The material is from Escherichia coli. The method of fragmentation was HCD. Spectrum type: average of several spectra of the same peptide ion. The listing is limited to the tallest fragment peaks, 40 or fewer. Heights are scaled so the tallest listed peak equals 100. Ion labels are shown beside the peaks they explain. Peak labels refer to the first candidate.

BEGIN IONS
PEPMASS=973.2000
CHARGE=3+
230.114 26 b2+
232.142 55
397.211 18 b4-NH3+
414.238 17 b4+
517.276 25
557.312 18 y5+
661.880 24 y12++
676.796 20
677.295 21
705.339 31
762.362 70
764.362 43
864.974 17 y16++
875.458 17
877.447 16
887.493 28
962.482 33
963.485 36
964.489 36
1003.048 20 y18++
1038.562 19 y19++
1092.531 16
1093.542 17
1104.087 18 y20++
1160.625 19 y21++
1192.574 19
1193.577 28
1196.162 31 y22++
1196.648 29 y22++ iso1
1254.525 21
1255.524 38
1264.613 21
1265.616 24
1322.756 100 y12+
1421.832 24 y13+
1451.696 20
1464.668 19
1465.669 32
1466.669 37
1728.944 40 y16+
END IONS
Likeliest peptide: QTALIALMAYIGSYVPAQKVEIGPIDR - 90%
Modifications: none
Chemical formula: C133H217N33O38S
Theoretical neutral mass: 2916.5783 Da
Cleavages seen: 11 of 26
Protein match: DNA mismatch repair protein MutS (mutS, P23909)
Organism: Escherichia coli
Order not shown by the fragments: Q1-T2, A3-L4, Y10-I11, G12-Y14, P16-I22, G23-R27